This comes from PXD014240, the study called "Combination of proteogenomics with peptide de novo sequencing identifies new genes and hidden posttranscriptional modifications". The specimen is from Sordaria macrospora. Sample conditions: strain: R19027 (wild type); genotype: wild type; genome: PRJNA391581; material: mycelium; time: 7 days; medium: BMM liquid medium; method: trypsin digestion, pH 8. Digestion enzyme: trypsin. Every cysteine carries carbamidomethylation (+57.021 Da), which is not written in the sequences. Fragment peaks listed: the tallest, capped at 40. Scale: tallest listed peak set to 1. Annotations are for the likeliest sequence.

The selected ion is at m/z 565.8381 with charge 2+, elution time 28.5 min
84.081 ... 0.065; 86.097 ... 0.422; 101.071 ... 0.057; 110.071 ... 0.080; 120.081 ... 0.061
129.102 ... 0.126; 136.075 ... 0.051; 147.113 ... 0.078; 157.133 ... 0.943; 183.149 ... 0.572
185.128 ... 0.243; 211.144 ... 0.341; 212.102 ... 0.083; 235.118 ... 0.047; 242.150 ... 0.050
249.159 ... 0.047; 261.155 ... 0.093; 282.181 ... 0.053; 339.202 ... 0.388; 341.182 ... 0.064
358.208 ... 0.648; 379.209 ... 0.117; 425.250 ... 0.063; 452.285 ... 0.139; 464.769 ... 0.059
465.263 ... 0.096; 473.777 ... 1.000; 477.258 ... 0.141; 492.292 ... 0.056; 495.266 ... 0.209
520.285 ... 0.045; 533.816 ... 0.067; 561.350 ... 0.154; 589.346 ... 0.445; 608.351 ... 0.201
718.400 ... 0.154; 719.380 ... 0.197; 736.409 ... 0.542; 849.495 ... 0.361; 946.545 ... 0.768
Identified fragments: 147.113 -> y1 +K | 261.155 -> y2 +N | 358.208 -> y3 +P | 495.266 -> y4 +H | 608.351 -> y5 +I | 736.409 -> y6 +Q | 849.495 -> y7 +L | 425.250 -> y7^2 | 946.545 -> y8 +P | 473.777 -> y8^2 | 185.128 -> b2 +AL | 282.181 -> b3 +P | 129.102 -> y1-18 | 341.182 -> y3-17 | 477.258 -> y4-18 | 719.380 -> y6-17 | 465.263 -> y8-17^2 | 157.133 -> a2 | 183.149 -> int. LP-28 | 211.144 -> int. LP | 212.102 -> int. PN | 235.118 -> int. HP | 242.150 -> int. LQ | 339.202 -> int. PLQ | 379.209 -> int. QIH | 452.285 -> int. LPLQ | 492.292 -> int. LQIH | 589.346 -> int. PLQIH | 84.081 -> imm(K-17) | 86.097 -> imm(L/I) | 101.071 -> imm(Q) | 110.071 -> imm(H)
Candidates:
  ALPLQIHPNK (99%)
Modifications: none
Species: Sordaria macrospora
Order taken from the database: A1-L2